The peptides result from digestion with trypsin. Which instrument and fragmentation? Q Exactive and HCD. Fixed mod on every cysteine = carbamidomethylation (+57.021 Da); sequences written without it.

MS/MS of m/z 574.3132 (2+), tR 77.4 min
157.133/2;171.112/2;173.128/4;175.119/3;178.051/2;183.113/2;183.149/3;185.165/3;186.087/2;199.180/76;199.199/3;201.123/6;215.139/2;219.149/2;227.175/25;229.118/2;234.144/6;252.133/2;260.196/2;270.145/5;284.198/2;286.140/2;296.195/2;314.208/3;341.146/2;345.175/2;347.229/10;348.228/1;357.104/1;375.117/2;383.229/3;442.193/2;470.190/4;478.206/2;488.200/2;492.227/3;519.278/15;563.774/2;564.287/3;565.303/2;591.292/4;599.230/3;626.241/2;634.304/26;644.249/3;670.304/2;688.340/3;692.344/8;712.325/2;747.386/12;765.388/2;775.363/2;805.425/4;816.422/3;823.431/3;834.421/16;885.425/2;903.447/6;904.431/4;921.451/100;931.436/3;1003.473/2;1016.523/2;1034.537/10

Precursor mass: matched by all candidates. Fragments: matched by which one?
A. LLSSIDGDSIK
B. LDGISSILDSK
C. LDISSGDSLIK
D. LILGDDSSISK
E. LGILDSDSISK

It is A, LLSSIDGDSIK.

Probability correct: 99%
Peak annotations:
173.13: LS-CO internal
183.11: LS-H2O internal
199.18: a2
201.12: LS internal
227.18: b2
229.12: ID internal
260.20: y2
286.14: IDG internal
296.20: b3-H2O
314.21: b3
347.23: y3
375.12: DGDS internal
383.23: b4-H2O
519.28: y5
565.30: prec-H2O++
634.30: y6
747.39: y7
834.42: y8
903.45: y9-H2O
904.43: y9-NH3
921.45: y9
1016.52: y10-H2O
1034.54: y10